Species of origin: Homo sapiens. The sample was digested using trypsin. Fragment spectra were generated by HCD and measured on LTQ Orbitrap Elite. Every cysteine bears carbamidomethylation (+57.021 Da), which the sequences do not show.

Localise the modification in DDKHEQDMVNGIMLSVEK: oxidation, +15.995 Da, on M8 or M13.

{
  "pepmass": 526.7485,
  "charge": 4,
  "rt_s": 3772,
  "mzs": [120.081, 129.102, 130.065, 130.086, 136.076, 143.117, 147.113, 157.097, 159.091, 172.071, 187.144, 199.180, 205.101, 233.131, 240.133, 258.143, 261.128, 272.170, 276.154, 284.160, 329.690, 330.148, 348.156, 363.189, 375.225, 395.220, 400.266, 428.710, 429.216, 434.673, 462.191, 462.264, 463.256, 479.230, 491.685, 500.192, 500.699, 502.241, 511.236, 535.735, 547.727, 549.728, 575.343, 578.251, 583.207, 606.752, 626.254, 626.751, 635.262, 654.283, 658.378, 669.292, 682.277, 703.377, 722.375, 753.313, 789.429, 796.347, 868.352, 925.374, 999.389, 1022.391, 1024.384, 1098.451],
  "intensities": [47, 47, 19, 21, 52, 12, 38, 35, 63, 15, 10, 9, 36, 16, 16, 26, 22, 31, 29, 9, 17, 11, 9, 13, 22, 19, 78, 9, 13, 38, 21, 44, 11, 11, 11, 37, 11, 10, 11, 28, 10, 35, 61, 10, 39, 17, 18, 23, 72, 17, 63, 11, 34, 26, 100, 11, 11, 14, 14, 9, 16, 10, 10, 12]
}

M13 is the modified position, so the peptide reads DDKHEQDMVNGIM(+15.99)LSVEK. Looking at b8++ at 500.192, b11++ at 635.262 and y6+ at 722.375, the match is with M13, not with M8.

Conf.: near certain, 99%
Annotation: y1-H2O+ at 129.10 | y1-NH3+ at 130.09 | y1+ at 147.11 | y2-H2O+ at 258.14 | y2+ at 276.15 | int M(+15.99)LS-H2O at 330.15 | int M(+15.99)LS at 348.16 | y3+ at 375.23 | b7++ at 434.67 | y4+ at 462.26 | b8-NH3++ at 491.69 | b8++ at 500.19 | b9++ at 549.73 | y5+ at 575.34 | b10++ at 606.75 | b11-H2O++ at 626.25 | b11-NH3++ at 626.75 | b11++ at 635.26 | y6-CH4SO+ at 658.38 | y6+ at 722.38 | b6+ at 753.31 | b7+ at 868.35 | b8+ at 999.39 | b9+ at 1098.45